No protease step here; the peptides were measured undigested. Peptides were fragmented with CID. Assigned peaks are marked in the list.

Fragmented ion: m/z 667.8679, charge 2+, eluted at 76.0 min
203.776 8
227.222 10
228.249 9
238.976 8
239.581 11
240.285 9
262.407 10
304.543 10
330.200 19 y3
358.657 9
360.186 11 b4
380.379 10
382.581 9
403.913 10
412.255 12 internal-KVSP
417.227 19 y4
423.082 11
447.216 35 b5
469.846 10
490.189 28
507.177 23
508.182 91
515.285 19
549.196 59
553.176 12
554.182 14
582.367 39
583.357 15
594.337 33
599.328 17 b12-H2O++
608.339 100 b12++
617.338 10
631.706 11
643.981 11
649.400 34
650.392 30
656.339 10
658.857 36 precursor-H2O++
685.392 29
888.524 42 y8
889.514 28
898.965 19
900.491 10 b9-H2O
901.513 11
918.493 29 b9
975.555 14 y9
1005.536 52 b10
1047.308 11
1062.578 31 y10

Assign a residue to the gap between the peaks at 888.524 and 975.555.
Observed difference: 87.031. Matching residue: serine (S). Residue mass: 87.032.

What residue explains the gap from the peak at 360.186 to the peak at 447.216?
The gap comes to 87.030. The residue that fits is serine (S), residue mass 87.032.

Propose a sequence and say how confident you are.
SGKSSPFKVSPLT (prob. 0.99)

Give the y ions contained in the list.
y3, y4, y8, y9 and y10.

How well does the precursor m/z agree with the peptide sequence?
The expected m/z is 667.8694, making the error -2.2 ppm.

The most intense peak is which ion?
m/z 608.339 corresponds to b12++, i.e. the first 12 residues (SGKSSPFKVSPL), charge 2+.